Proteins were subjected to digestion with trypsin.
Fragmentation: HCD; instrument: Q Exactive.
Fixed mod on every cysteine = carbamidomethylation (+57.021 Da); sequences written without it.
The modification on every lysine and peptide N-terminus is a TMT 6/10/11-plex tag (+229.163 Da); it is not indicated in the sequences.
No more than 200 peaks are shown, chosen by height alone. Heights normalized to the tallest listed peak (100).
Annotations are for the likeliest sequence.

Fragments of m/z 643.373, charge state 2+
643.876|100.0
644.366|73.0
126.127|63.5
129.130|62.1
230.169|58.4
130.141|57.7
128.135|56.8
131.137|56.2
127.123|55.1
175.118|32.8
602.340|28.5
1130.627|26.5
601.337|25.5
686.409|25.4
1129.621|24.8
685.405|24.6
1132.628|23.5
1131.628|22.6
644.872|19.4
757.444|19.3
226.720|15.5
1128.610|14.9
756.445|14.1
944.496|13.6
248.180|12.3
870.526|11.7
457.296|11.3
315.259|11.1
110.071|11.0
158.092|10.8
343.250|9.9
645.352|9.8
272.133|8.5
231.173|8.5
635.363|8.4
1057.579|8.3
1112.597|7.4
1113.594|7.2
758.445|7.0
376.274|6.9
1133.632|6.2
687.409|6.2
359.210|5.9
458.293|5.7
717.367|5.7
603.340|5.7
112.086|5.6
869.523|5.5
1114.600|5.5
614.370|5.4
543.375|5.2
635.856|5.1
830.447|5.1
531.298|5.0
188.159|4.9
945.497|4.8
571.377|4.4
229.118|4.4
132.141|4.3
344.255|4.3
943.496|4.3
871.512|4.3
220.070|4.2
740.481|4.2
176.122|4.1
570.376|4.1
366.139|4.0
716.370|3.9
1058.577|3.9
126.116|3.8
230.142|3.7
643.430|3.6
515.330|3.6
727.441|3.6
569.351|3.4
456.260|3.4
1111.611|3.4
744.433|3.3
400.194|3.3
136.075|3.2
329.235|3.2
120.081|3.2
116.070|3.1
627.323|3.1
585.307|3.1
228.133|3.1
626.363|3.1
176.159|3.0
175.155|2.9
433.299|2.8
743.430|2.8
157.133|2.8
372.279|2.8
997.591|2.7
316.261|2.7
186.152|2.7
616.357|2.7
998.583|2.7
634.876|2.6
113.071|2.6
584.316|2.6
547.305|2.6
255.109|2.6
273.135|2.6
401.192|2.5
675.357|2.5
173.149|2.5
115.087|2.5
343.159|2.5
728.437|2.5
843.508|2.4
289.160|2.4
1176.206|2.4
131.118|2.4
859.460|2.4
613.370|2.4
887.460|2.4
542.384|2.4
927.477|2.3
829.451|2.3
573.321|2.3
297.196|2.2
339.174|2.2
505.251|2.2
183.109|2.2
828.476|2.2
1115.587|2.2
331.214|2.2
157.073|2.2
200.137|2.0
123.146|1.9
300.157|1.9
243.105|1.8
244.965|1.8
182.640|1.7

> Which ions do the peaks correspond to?
126.13: reporter, 129.13: reporter, 230.17: intact tag, 130.14: reporter, 128.14: reporter, 131.14: reporter, 127.12: reporter, 175.12: y(1), 601.34: y(5), 685.41: b(4), 756.45: b(5), 457.30: b(2), 315.26: a(1), 158.09: y(1)-NH3, 343.25: b(1), 272.13: y(2)-NH3, 231.17: intact tag iso1, 458.29: b(2) iso1, 112.09: immonium R-NH3, 869.52: b(6), 132.14: reporter iso1, 344.26: b(1) iso1, 943.50: y(8), 176.12: y(1) iso1, 570.38: b(3), 716.37: y(6), 126.12: reporter, 1111.61: b(8), 400.19: y(3)-NH3, 997.59: b(7), 316.26: a(1) iso1, 998.58: b(7) iso1, 584.32: y(5)-NH3, 273.14: y(2)-NH3 iso1, 343.16: int. NID, 728.44: a(5), 289.16: y(2), 542.38: a(3), 829.45: y(7), 300.16: int. IDA

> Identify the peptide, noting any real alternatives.
LNIDALQNR
Reliability: firm, 99%
Alternative assignments: none
Probable co-eluting peptide: EPLTGTTQQVEIQVR [z=3] - 456.26: b(2), 515.33: y(4), 569.35: b(3), 644.37: y(5), 743.43: y(6), 1057.58: b(8)